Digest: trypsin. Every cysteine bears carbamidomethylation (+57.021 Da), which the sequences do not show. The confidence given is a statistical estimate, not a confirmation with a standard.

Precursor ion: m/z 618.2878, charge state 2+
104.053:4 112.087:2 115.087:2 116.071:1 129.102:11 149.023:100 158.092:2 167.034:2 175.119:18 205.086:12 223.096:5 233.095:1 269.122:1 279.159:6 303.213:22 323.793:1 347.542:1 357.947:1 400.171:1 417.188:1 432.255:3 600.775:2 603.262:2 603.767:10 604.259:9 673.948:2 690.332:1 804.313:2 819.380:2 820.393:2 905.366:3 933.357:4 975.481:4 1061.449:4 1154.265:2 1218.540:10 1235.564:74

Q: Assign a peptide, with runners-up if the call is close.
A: MEREEEEKR
How sure: 99%
Competing matches: none

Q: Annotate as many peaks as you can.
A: 1235.564 prec, 303.213 y2, 175.119 y1, 975.481 y7, 933.357 b7, 1061.449 b8, 104.053 Imm-M, 432.255 y3, 905.366 a7, 804.313 b6, 819.380 y6, 112.087 Imm-R-17, 158.092 y1-17, 417.188 b3, 690.332 y5, 233.095 a2